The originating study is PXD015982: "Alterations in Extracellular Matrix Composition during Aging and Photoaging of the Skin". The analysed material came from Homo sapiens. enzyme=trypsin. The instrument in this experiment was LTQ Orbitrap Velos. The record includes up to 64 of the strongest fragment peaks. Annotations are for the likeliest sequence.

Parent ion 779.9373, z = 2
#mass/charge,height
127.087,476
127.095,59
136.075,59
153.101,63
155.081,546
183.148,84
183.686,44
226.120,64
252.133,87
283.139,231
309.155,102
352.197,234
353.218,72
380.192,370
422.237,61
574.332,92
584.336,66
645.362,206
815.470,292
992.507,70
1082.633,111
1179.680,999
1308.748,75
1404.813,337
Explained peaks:
y6 574.332
y7 645.362
y9 815.470
y12 1082.633
y13 1179.680
b2 155.081
b3 252.133
b4 309.155
b5 380.192
a2 127.087
a5 352.197
int. PGA 226.120
int. GAPG 283.139
int. PGPLG 422.237
Interpretation: GPPGAPGPLGIAGITGAR (high, 90%)
Precursor error: -1.7 ppm
Matched intensity: 81%
Bond coverage: 8 of 17
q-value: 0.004
Protein match: Collagen alpha-1(III) chain (COL3A1, P02461)
Residues: 939-956
Specificity: one end was not made by the enzyme
Residues the ladder does not order: G1-P2, G7-L9, G10-I11, G13-R18